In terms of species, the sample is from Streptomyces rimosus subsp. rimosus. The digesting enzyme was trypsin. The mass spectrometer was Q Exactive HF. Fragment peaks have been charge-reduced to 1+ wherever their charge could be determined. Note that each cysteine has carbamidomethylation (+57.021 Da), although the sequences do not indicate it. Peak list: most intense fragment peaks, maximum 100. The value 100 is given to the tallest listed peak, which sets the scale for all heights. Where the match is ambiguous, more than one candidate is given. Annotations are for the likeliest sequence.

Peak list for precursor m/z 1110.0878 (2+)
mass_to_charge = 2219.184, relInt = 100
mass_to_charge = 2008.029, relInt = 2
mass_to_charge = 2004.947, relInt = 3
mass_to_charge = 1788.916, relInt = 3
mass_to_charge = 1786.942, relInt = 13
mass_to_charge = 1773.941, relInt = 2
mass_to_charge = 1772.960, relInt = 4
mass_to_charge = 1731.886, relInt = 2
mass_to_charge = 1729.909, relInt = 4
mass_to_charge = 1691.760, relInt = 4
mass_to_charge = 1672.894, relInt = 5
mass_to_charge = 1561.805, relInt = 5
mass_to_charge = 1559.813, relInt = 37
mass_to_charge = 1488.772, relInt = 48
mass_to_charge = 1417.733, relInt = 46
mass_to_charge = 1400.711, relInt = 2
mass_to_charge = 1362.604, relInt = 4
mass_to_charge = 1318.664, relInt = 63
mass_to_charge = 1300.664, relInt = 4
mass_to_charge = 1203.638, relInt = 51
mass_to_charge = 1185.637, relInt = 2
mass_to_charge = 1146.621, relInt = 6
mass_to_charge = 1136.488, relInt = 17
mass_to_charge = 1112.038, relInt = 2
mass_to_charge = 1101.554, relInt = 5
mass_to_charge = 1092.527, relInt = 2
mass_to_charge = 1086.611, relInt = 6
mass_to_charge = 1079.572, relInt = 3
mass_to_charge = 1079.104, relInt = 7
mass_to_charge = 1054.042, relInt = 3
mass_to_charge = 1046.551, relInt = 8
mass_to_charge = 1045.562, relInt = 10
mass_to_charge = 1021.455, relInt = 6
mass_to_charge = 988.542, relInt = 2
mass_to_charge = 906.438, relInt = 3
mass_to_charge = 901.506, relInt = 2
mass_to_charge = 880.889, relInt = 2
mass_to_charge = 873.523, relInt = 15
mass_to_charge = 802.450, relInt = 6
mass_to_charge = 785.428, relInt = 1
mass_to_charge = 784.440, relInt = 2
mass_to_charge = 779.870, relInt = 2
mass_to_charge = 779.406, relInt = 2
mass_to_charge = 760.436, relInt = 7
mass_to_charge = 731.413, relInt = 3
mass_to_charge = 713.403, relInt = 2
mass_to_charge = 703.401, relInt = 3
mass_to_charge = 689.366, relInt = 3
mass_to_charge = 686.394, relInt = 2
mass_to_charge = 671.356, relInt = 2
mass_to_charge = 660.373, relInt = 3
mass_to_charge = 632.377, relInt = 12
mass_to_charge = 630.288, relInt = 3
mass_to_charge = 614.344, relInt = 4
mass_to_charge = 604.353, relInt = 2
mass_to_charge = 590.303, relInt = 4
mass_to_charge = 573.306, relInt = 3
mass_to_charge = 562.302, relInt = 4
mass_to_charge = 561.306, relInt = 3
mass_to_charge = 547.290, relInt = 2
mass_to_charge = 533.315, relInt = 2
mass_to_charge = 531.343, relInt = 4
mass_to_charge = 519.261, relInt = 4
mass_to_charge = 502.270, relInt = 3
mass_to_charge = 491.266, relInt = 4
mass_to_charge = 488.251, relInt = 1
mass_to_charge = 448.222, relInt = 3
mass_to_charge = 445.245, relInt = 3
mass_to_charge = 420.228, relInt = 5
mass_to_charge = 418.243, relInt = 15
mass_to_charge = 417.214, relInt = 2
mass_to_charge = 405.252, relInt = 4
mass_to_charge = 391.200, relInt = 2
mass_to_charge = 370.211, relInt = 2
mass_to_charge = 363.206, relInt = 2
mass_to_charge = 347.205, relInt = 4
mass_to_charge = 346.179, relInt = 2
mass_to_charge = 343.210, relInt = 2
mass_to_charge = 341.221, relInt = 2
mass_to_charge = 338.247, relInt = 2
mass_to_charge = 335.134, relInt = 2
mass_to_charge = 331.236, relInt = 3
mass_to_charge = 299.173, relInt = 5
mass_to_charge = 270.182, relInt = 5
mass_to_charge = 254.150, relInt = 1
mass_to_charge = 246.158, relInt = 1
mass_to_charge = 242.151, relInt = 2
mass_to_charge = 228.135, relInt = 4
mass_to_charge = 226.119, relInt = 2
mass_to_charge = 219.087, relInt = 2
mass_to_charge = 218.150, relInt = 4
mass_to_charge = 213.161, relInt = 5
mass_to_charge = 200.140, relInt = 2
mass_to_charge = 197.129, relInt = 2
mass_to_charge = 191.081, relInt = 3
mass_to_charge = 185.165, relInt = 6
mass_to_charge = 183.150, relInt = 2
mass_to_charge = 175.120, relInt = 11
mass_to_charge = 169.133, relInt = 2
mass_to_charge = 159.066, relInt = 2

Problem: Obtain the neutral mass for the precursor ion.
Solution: Subtract 1.00728 from the m/z and multiply the result by 2: 2218.161 Da.

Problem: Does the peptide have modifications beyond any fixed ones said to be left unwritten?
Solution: No, there is none to report.

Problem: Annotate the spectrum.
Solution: 175.120 (y1), 185.165 (a2), 213.161 (b2), 228.135 (int(GGL)), 242.151 (int(IQ)), 246.158 (y2), 270.182 (b3), 299.173 (int(GGLA)), 335.134 (int(GYGG)), 347.205 (y3), 391.200 (int(YGGL)), 418.243 (y4), 547.290 (b6), 632.377 (y6), 660.373 (b7), 713.403 (b8-H2O), 731.413 (b8), 760.436 (y7), 784.440 (b9-H2O), 802.450 (b9), 873.523 (y8), 988.542 (y9), 1045.562 (y10), 1146.621 (y11), 1185.637 (y12-H2O), 1203.638 (y12), 1300.664 (y13-H2O), 1318.664 (y13), 1400.711 (y14-NH3), 1417.733 (y14), 1488.772 (y15), 1559.813 (y16), 1672.894 (y17), 1729.909 (y18), 1786.942 (y19), 2219.184 (precursor)

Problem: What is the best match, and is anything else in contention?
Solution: LVGYGGLAAVDGTGDIQTIATAR
Estimated probability: 99%

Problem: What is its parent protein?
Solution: Ribosomal-protein-alanine N-acetyltransferase (SRIMR7_22555, A0ABY3Z465), residues 71 to 93.